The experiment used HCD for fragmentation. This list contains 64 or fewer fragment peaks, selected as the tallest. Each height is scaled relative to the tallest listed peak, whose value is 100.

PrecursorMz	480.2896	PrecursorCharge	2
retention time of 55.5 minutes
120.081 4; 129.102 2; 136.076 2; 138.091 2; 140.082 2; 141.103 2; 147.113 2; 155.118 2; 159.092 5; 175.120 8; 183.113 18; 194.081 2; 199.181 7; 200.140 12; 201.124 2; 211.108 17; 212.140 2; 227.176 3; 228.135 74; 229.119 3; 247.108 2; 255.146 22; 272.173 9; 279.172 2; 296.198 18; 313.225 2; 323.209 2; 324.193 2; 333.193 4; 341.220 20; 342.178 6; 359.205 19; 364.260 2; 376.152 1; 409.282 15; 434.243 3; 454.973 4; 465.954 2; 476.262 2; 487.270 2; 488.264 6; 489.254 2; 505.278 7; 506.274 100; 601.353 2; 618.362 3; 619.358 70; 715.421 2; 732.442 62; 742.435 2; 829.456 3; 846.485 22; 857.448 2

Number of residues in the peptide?
8 residues in total.

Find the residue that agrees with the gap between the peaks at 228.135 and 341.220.
The two peaks differ by 113.085; this matches leucine or isoleucine (L/I), residue mass 113.084.

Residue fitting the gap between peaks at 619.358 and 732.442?
Delta = 113.084; match: leucine or isoleucine (L/I) (residue mass 113.084).

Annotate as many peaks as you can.
175.12 y1, 272.17 y2, 359.21 y3, 506.27 y4, 619.36 y5, 732.44 y6, 846.49 y7, 228.14 b2, 341.22 b3, 255.15 y2-NH3, 342.18 y3-NH3, 488.26 y4-H2O, 601.35 y5-H2O, 715.42 y6-NH3, 829.46 y7-NH3, 211.11 b2-NH3, 323.21 b3-H2O, 324.19 b3-NH3, 200.14 a2, 313.23 a3, 199.18 int. LL-CO, 227.18 int. LL, 120.08 imm F

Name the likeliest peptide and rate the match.
LNLLFSPR
Confidence: 99%